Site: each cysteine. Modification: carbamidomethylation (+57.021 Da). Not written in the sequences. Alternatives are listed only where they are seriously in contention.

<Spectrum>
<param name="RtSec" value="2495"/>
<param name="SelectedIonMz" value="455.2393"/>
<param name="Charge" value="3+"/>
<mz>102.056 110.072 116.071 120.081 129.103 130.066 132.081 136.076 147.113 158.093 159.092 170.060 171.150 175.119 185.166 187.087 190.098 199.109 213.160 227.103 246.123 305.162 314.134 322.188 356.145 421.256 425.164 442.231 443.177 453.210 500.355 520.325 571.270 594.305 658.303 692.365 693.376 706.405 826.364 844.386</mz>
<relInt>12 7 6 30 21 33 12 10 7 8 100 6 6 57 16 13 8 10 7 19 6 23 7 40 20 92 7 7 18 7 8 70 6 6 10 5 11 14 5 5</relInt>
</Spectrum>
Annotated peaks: y1 at 175.119; y2 at 322.188; y3 at 421.256; y4 at 520.325; y5 at 706.405; b4 at 442.231; b5 at 571.270; b6 at 658.303; b7 at 844.386; y1-17 at 158.093; y2-17 at 305.162; b2-17 at 199.109; b7-18 at 826.364; PE internal at 227.103; SPE internal at 314.134; PEE internal at 356.145; SPEE internal at 443.177; imm(E) at 102.056; imm(F) at 120.081; imm(W) at 159.092
Hits:
* KSPEESWVVFR - confident
Modifications: none
Elemental formula: C63H94N16O18
Cleavages seen: 7 of 10
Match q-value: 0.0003
Organism: Mus musculus
Order taken from the database: K1-E4

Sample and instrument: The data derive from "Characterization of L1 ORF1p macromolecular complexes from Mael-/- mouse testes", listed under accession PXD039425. The sample originates from Mus musculus. Conditions of this sample: strain: C57BL/6; material: testis extract; genotype: Mael knockout; time: 3 months of age; treatment: anti-ORF1p immunoprecipitation; rnase treatment: none. Peptides were generated by digestion with trypsin. Acquisition: HCD on Q Exactive.